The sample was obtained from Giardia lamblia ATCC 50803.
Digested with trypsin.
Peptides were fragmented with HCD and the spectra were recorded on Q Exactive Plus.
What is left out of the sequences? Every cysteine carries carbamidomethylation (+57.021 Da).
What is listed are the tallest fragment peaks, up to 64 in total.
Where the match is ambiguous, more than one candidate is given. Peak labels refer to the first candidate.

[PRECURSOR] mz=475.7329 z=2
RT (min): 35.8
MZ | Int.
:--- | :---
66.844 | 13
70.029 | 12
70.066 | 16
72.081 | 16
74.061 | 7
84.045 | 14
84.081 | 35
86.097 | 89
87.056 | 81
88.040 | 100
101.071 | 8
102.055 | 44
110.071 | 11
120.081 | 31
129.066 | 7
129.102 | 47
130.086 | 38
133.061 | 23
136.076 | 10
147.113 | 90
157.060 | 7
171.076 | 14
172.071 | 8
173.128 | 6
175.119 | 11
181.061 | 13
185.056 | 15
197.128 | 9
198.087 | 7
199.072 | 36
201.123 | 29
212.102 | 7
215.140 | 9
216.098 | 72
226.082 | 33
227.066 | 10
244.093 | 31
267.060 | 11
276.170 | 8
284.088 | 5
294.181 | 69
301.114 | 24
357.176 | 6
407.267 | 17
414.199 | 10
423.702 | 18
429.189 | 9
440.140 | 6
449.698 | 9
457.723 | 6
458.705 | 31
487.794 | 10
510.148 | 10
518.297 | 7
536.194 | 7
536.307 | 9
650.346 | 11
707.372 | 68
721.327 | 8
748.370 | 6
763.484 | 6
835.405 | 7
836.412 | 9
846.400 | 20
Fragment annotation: 147.113 y1+ +K; 294.181 y2+ +F; 407.267 y3+ +L; 536.307 y4+ +E; 650.346 y5+ +N; 707.372 y6+ +G; 836.412 y7+ +E; 244.093 b2+ +NE; 301.114 b3+ +G; 129.102 y1-H2O+; 130.086 y1-NH3+; 276.170 y2-H2O+; 518.297 y4-H2O+; 226.082 b2-H2O+; 227.066 b2-NH3+; 284.088 b3-NH3+; 87.056 a1+; 216.098 a2+; 172.071 GN internal; 357.176 NEL internal; 414.199 GNEL internal; 84.045 immonium E-H2O; 84.081 immonium K-NH3; 86.097 immonium L/I; 102.055 immonium E; 120.081 immonium F
Call: NEGNELFK (0.99)
PTMs: none
Mass error: +0.8 ppm
Share of listed intensity explained: 61%
Bond coverage: 7 of 7
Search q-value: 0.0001
Species: Giardia intestinalis
Precursor neutral mass: 949.451 Da